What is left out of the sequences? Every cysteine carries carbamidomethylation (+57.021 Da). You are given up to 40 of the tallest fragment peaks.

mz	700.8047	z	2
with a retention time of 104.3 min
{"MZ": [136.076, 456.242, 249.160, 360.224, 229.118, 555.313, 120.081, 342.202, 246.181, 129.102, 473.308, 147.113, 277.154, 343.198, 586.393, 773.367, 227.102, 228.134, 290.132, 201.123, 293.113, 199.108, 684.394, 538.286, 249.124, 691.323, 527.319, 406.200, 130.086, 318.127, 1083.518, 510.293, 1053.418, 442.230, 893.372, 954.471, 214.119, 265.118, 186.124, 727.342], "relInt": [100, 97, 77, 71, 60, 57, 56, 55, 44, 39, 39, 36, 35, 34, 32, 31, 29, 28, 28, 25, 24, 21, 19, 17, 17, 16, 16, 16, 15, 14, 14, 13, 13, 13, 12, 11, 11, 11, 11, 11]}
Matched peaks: y1 = 147.113, y6 = 691.323, y8 = 893.372, y9 = 1053.418, b2 = 201.123, y1-H2O = 129.102, y1-NH3 = 130.086, imm F = 120.081
Rank 1: LSFCDSPGQMMK - probable
Mods: only the fixed ones
Monoisotopic mass: 1399.5934 Da
Precursor error: +1.0 ppm
Explained intensity: 17%
Bond coverage: 5 of 11
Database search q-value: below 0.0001
Observed mass: 1399.595 Da
Residues whose order the peaks leave open: L1-S2, D5-S6, P7-M11

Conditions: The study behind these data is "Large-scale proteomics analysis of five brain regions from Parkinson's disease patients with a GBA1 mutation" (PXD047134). Biological source: Homo sapiens. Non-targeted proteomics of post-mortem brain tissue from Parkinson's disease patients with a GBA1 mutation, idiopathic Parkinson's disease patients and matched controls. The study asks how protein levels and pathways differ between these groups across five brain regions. Sample conditions: material: brain tissue; clinical group: idiopathic Parkinson's disease. The peptides come from proteins digested with trypsin. Instrument: Q Exactive HF, HCD.